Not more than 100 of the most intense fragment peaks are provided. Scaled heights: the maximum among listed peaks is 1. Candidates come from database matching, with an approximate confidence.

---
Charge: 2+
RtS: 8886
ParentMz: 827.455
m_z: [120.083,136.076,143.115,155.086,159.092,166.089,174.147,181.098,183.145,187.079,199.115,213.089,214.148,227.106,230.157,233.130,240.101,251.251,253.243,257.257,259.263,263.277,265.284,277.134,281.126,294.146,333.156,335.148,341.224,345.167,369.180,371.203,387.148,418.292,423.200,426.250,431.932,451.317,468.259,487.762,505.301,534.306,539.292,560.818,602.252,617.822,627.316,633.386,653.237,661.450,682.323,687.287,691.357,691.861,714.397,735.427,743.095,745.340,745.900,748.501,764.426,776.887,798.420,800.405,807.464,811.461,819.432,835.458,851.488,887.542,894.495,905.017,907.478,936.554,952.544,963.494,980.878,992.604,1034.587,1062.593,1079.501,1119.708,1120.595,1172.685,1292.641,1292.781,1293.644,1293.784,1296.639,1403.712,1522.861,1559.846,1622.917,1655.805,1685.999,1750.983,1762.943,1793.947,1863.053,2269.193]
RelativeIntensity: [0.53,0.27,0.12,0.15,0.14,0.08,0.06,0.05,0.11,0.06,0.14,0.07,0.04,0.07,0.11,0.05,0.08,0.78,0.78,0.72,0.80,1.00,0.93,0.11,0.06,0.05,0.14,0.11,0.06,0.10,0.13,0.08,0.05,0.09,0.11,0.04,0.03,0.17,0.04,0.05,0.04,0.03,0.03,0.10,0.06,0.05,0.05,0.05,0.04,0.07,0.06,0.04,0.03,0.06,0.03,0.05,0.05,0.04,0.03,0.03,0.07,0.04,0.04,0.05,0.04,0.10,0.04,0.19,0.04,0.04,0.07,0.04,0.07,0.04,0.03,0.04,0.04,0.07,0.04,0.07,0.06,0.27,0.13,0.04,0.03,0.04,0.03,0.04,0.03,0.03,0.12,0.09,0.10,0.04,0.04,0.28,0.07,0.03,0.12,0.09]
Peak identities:
- 166.089: y1 +F
- 294.146: y2 +Q
- 819.432: y7
- 418.292: b1 +[TMTpro]-L
- 633.386: b3 +SQ
- 764.426: b4 +M
- 835.458: b5 +A
- 1062.593: b7 +VQ
- 807.464: a5
- 1034.587: a7
- 120.083: immonium F
Peptide call: [TMTpro]-LSQMAVQGLQQF (25%)
Neutral mass: 1652.895 Da

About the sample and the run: Sample: Cricetulus griseus. Experimental condition: run type: fraction series; strain: CHO-K1 GS; material: cells; extract: tryptic peptides, high pH reversed-phase fraction; fraction: fraction 3. The proteins underwent trypsin digestion. Spectra from timsTOF Pro.